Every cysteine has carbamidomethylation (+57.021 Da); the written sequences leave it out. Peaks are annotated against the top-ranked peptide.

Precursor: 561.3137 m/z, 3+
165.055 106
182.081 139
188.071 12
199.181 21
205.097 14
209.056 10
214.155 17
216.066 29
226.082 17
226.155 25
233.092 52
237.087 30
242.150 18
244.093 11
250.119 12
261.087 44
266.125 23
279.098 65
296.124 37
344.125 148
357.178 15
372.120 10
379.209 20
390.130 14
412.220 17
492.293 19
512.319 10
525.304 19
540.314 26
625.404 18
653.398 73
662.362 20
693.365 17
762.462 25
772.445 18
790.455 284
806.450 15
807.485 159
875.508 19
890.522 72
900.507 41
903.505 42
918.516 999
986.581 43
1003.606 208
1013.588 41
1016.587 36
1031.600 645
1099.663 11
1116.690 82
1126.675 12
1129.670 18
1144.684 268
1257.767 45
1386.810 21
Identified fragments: y1 (182.081) | int(QI-CO) (214.155) | int(EN-H2O) (226.082) | b2 (226.155) | int(QI) (242.150) | int(EN) (244.093) | int(HQ) (266.125) | y2-NH3 (279.098) | y2 (296.124) | int(LEN) (357.178) | int(IHQ) (379.209) | int(PGSGI) (412.220) | int(IIHQ) (492.293) | a6 (512.319) | int(PGSGII) (525.304) | b6 (540.314) | a7 (625.404) | b7 (653.398) | a8 (762.462) | b8-H2O (772.445) | b8 (790.455) | a9 (890.522) | b9-H2O (900.507) | b9 (918.516) | a10 (1003.606) | b10-H2O (1013.588) | b10 (1031.600) | a11 (1116.690) | b11-H2O (1126.675) | b11 (1144.684) | b12 (1257.767) | b13 (1386.810)
Candidates, best first: {"KPGSGIIHQIILENY": "very strong, 99%"}
PTMs: none | Chemical formula: C77H124N20O22 | Calculated mass: 1680.9199 Da | Precursor error: -0.4 ppm | Backbone bonds with an ion: 10 of 14 | Protein: Probable aconitate hydratase, mitochondrial (aco-2, P34455) | Order taken from the database: K1-P2, G3-I6

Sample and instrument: The material is from Caenorhabditis elegans. Conditions of this sample: strain: syp-4::ha(ie29); gfp::cosa-1(meIs8); genotype: HA-tagged SYP-4, GFP-tagged COSA-1; material: meiotic nuclei from germline; time: young adult (48 hours after L1); medium: peptone-enriched nematode growth medium with E. coli OP50; treatment: bait: anti-HA antibody (SYP-4::HA); extract: anti-HA immunoprecipitation, in-gel digestion. The peptides come from proteins digested with chymotrypsin.